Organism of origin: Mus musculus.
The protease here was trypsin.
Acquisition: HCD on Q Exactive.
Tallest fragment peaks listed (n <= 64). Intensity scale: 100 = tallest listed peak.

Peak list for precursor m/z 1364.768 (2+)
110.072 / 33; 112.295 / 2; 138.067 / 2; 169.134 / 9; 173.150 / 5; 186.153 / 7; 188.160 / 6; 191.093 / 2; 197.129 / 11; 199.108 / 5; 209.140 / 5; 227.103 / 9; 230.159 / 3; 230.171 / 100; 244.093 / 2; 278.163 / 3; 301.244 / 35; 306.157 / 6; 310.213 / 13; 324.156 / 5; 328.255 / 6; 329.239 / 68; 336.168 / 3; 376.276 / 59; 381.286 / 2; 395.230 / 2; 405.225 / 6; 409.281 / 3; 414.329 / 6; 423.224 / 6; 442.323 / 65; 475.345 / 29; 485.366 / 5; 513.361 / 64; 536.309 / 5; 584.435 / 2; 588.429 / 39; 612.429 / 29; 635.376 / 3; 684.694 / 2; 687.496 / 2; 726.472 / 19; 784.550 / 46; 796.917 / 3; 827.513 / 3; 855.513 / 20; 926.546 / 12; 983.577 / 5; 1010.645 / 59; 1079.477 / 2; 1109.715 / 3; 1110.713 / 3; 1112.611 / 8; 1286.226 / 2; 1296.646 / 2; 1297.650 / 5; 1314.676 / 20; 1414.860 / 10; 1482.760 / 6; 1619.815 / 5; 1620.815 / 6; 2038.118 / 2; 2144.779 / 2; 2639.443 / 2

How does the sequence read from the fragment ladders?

Converting the precursor at m/z 1364.768 (2+) to neutral mass gives 2727.521 Da.

Here is the y series, read from the C-terminus and starting from water plus a proton (19.018):
y1 376.276: +357.258 = K(+229.16)
y2 475.345: +99.069 = V
y3 588.429: +113.084 = L/I
y4 687.496: +99.067 = V
y5 784.550: +97.054 = P
y7 1010.645: +226.095 = a gap (could be E + P, in either order)
y8 1109.715: +99.070 = V
y? 1414.860: +305.145 = unidentified residues
Step from the last y ion to MH+: 1313.67 = unidentified residues

b ions: N-terminus first, starting mass one proton (1.007):
b1 329.239: +328.232 = V with the terminal +229.16
b2 442.323: +113.084 = L/I
b3 513.361: +71.038 = A
b4 612.429: +99.068 = V
b5 726.472: +114.043 = N
b6 855.513: +129.041 = E
b7 926.546: +71.033 = A
b8 983.577: +57.031 = G
b9 1112.611: +129.034 = E
b11 1314.676: +202.065 = a gap (could be A + M, or D + S, in either order)
b13 1482.760: +168.084 = a gap (could be A + P, in either order)
b14 1619.815: +137.055 = H

From these steps alone: (+229.16)-VLAVNEAGE<202.065><168.084>HV<226.095>PVLVK(+229.16). Read L as L or I.

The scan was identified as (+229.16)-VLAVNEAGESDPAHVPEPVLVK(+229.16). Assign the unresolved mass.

SD weighs 202.059, for the gap of 202.065.
PA weighs 168.090, for the gap of 168.084.
PE weighs 226.095, for the gap of 226.095.
Total: 2727.521 Da calculated, 2727.521 Da from the precursor.

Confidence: 0.99
Peak annotations:
y1	376.28
y2	475.35
y3	588.43
y4	687.50
y5	784.55
y7	1010.65
y8	1109.72
y11	1414.86
b1	329.24
b2	442.32
b3	513.36
b4	612.43
b5	726.47
b6	855.51
b7	926.55
b8	983.58
b9	1112.61
b11	1314.68
b13	1482.76
b14	1619.82
b11-NH3	1297.65
a1	301.24
a2	414.33
a3	485.37
a4	584.44
int VP-CO	169.13
int VP	197.13
int PE-CO	199.11
int PE	227.10
int NE	244.09
int PAH	306.16
int PVL	310.21
int PEP	324.16
int PAHV	405.23
int PVLV	409.28
int VPEP	423.22
int PEPVL	536.31
int PEPVLV	635.38
immonium H	110.07
tag ion	230.17
y8 isotope	1110.71
b14 isotope	1620.82